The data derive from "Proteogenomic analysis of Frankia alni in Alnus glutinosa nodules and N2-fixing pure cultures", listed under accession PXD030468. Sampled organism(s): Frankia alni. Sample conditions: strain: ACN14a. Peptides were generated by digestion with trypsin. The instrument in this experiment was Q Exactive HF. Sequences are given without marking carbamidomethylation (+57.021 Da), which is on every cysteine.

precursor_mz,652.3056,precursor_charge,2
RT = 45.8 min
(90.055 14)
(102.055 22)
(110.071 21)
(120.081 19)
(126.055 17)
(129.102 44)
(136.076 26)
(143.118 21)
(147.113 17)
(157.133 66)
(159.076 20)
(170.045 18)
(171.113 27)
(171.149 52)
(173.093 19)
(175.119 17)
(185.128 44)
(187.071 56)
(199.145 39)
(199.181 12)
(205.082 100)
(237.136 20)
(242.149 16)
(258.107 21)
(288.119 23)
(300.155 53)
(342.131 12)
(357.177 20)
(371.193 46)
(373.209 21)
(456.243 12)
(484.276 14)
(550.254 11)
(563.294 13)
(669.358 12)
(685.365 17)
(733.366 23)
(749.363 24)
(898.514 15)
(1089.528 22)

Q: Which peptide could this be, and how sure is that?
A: ALDALNAEETADA (99%)

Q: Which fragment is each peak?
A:
| m/z | ion |
|---|---|
| 90.055 | y1 |
| 205.082 | y2 |
| 185.128 | b2 |
| 300.155 | b3 |
| 371.193 | b4 |
| 484.276 | b5 |
| 669.358 | b7 |
| 187.071 | y2-H2O |
| 258.107 | y3-H2O |
| 157.133 | a2 |
| 288.119 | TAD internal |
| 102.055 | E immonium |